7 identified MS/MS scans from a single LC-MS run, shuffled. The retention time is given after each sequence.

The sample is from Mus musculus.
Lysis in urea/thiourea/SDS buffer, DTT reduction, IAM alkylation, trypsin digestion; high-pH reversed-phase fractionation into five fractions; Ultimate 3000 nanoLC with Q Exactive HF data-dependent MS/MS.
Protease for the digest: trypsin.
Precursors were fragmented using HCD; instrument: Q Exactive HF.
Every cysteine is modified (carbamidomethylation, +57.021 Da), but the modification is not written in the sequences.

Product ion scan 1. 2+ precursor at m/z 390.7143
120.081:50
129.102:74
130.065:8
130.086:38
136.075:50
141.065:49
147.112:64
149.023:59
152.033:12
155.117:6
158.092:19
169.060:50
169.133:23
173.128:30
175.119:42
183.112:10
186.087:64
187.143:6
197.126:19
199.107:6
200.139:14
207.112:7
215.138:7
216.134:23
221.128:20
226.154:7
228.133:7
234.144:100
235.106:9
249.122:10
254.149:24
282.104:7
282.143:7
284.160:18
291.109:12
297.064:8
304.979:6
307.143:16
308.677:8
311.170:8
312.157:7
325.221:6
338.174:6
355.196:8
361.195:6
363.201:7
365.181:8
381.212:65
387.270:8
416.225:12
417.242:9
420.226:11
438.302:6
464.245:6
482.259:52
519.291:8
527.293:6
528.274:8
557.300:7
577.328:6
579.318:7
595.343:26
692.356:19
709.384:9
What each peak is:
147.112	y1 +K
234.144	y2 +S
381.212	y3 +F
482.259	y4 +T
595.343	y5 +L
709.384	y6 +N
355.196	y6(2+)
186.087	b2 +AN
129.102	y1-18
130.086	y1-17
216.134	y2-18
363.201	y3-18
464.245	y4-18
577.328	y5-18
692.356	y6-17
169.060	b2-17
282.143	b3-17
158.092	a2
187.143	int LT-28
197.126	int LT-18
200.139	int NL-28
207.112	int FS-28
215.138	int LT
221.128	int TF-28
228.133	int NL
235.106	int FS
249.122	int TF
120.081	F immonium
Top hit: ANLTFSK
Confidence: 99%
Elution time: 29.0 minutes

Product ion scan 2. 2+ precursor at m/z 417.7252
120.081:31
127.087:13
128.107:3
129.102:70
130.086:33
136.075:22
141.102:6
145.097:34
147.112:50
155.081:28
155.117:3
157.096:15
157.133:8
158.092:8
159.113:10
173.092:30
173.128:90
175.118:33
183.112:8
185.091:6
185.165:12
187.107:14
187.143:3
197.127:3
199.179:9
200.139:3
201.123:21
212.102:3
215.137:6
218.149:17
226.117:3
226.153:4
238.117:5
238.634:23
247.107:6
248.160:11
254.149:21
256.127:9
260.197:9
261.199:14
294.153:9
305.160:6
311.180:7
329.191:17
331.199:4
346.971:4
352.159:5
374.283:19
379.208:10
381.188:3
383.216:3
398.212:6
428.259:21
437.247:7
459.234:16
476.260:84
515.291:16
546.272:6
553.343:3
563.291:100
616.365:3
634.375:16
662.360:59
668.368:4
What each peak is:
379.208	y3 +GRF
476.260	y4 +P
238.634	y4(2+)
563.291	y5 +S
662.360	y6 +V
173.092	b2 +AT
305.160	y2-17
459.234	y4-17
155.081	b2-18
254.149	b3-18
145.097	a2
311.180	int PGR
398.212	int SPGR
120.081	F immonium
Top hit: ATVSPGRF
Confidence: 99%
Elution time: 31.8 minutes

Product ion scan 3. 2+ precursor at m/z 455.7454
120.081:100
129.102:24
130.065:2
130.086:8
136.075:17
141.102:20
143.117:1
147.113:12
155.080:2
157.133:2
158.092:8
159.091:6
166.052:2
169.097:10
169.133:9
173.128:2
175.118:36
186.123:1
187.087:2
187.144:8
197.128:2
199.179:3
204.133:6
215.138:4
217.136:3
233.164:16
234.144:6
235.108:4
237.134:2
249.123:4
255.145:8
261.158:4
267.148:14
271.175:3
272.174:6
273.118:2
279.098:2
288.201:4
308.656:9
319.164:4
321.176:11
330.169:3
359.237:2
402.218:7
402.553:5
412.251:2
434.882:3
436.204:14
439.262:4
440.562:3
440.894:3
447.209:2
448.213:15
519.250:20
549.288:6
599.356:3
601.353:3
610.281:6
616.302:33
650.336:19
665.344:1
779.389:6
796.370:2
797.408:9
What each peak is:
147.113	y1 +K
234.144	y2 +S
321.176	y3 +S
436.204	y4 +D
549.288	y5 +I
650.336	y6 +T
797.408	y7 +F
261.158	b2 +IF
129.102	y1-18
130.086	y1-17
779.389	y7-18
233.164	a2
120.081	F immonium
Top hit: IFTIDSSK
Confidence: 99%
Elution time: 38.3 minutes

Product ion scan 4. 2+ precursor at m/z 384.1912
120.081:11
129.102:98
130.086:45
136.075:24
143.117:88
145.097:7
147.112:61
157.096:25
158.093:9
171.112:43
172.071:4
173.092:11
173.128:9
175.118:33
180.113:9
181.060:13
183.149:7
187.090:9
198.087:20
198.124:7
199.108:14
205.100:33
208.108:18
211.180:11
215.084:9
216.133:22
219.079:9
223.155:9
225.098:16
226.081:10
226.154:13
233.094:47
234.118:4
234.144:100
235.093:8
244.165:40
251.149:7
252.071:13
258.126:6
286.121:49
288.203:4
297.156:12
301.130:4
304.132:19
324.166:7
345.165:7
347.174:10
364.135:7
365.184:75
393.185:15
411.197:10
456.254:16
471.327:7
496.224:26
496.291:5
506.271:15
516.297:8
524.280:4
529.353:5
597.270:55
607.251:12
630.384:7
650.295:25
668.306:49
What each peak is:
147.112	y1 +K
234.144	y2 +S
365.184	y3 +M
496.224	y4 +M
597.270	y5 +T
668.306	y6 +A
171.112	b2 +VA
129.102	y1-18
130.086	y1-17
216.133	y2-18
347.174	y3-18
650.295	y6-18
143.117	a2
244.165	a3
145.097	int AT-28
173.092	int AT
205.100	int TM-28
215.084	int TM-18
219.079	int MS
233.094	int TM
286.121	int ATM-18
304.132	int ATM
364.135	int TMM
Top hit: VATMMSK
Confidence: 99%
Elution time: 19.1 minutes

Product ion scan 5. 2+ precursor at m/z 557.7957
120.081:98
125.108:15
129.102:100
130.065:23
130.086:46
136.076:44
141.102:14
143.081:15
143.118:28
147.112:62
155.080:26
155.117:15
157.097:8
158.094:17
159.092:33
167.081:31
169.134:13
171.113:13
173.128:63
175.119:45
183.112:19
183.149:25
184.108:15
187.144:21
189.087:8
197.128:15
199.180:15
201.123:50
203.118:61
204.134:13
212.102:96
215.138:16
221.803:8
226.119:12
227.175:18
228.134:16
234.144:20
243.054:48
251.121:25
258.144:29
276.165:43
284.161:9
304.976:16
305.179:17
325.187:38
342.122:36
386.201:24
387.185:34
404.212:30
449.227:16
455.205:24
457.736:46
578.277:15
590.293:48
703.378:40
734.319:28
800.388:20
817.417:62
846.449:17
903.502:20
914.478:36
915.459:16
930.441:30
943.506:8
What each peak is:
147.112	y1 +K
404.212	y3 +QE
590.293	y4 +W
703.378	y5 +L
817.417	y6 +N
914.478	y7 +P
457.736	y7(2+)
201.123	b2 +LS
129.102	y1-18
130.086	y1-17
258.144	y2-18
386.201	y3-18
387.185	y3-17
800.388	y6-17
449.227	y7-17(2+)
183.112	b2-18
173.128	a2
325.187	int PNL
159.092	W immonium
Top hit: LSPNLWQEK
Confidence: 99%
Elution time: 49.9 minutes

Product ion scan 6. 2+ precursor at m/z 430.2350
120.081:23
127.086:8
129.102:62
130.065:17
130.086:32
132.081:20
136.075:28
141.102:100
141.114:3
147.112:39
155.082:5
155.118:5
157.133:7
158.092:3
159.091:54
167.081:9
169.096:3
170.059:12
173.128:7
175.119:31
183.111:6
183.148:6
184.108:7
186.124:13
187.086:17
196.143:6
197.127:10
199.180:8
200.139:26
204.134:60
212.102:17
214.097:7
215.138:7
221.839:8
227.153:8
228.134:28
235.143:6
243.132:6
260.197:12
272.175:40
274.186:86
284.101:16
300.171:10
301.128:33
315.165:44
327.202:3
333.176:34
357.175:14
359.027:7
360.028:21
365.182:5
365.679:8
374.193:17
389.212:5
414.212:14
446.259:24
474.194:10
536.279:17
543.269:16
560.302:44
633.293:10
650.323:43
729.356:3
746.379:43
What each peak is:
147.112	y1 +K
204.134	y2 +G
333.176	y3 +E
446.259	y4 +L
560.302	y5 +N
746.379	y6 +W
300.171	b2 +IW
414.212	b3 +N
129.102	y1-18
130.086	y1-17
186.124	y2-18
315.165	y3-18
729.356	y6-17
365.182	y6-17(2+)
272.175	a2
357.175	int NLE
159.091	W immonium
Top hit: IWNLEGK
Confidence: 99%
Elution time: 47.0 minutes

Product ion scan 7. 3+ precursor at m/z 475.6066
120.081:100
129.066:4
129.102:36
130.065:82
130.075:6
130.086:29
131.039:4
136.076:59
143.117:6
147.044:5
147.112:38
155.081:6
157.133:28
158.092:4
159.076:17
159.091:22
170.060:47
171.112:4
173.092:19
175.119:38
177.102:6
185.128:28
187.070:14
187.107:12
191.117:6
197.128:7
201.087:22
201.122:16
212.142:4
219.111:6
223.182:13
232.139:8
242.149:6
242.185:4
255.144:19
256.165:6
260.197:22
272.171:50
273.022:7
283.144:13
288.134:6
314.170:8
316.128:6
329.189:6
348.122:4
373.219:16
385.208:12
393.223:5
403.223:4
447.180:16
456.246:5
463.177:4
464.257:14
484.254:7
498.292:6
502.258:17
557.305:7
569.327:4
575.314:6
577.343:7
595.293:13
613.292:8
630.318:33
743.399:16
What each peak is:
175.119	y1 +R
272.171	y2 +P
373.219	y3 +T
502.258	y4 +E
630.318	y5 +Q
743.399	y6 +L
201.087	b2 +AE
314.170	b3 +L
385.208	b4 +A
498.292	b5 +L
569.327	b6 +A
158.092	y1-17
255.144	y2-17
484.254	y4-18
613.292	y5-17
173.092	a2
256.165	int ALA
Top hit: AELALALLQETPR
Confidence: 99%
Elution time: 77.6 minutes